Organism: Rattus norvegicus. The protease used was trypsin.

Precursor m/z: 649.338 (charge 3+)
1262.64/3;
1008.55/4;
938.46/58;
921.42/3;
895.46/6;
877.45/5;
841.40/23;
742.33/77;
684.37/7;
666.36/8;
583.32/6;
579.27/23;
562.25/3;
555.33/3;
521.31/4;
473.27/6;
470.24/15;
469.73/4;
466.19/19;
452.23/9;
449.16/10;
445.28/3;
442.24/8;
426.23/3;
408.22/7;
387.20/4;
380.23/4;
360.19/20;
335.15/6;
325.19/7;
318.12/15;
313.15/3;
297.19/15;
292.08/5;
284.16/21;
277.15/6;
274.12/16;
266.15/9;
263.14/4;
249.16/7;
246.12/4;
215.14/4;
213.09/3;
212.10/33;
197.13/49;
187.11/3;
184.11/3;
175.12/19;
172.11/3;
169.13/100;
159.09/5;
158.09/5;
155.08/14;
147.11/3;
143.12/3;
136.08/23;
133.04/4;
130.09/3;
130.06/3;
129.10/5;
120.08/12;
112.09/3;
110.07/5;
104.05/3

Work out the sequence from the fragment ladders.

The neutral mass calculated from the precursor m/z 649.338 and charge 3+ is 1944.992 Da.

Take water plus a proton (19.018) as the start and read the y series from the C-terminus:
y1 175.12: +156.10 = R
y2 335.15: +160.03 = C(+57.02)
y3 466.19: +131.04 = M
y4 579.27: +113.08 = L/I
y5 742.33: +163.06 = Y
y6 841.40: +99.07 = V
y7 938.46: +97.06 = P
y 1262.64: +324.18 = unidentified residues
Subtracting the last y ion from MH+: 683.36 = unidentified residues

b ladder from the N-terminus, baseline proton = 1.007:
b2 197.13: +196.12 = possibly P + V (order not shown)
b3 284.16: +87.03 = S
b4 470.24: +186.08 = W
b5 583.32: +113.08 = L/I
b6 684.37: +101.05 = T
b 895.46: +211.09 = possibly N + P (order not shown)
b 1008.55: +113.09 = L/I

From these steps alone: [gap 196.12]SWLT[gap 211.09]LPVYLMC(+57.02)R. Read L as L or I.

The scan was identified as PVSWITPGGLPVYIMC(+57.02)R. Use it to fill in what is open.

196.12 = PV (calculated 196.121)
211.09 = PGG (calculated 211.096)
Whole peptide: calculated 1944.995 Da, measured 1944.992.

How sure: almost certain, 99%
Assigned peaks: 104.05 is imm M; 112.09 is imm R-NH3; 133.04 is imm C(cam); 136.08 is imm Y; 155.08 is internal PG; 158.09 is y1-NH3; 159.09 is imm W; 169.13 is a2; 175.12 is y1; 187.11 is internal VS; 197.13 is b2; 212.10 is internal PGG; 215.14 is internal IT; 246.12 is internal SW-CO; 249.16 is internal YI-CO; 263.14 is internal VY; 266.15 is b3-H2O; 274.12 is internal SW; 277.15 is internal YI; 284.16 is b3; 292.08 is internal MC(+57.02); 313.15 is internal TPGG; 318.12 is y2-NH3; 325.19 is internal PGGL; 335.15 is y2; 360.19 is internal PVY; 387.20 is internal SWI; 442.24 is a4; 449.16 is y3-NH3; 452.23 is b4-H2O; 466.19 is y3; 469.73 is y7^2; 470.24 is b4; 473.27 is internal LPVY; 521.31 is internal PGGLPV; 555.33 is a5; 562.25 is y4-NH3; 579.27 is y4; 583.32 is b5; 666.36 is b6-H2O; 684.37 is b6; 742.33 is y5; 841.40 is y6; 877.45 is b9-H2O; 895.46 is b9; 921.42 is y7-NH3; 938.46 is y7; 1008.55 is b10; 1262.64 is y11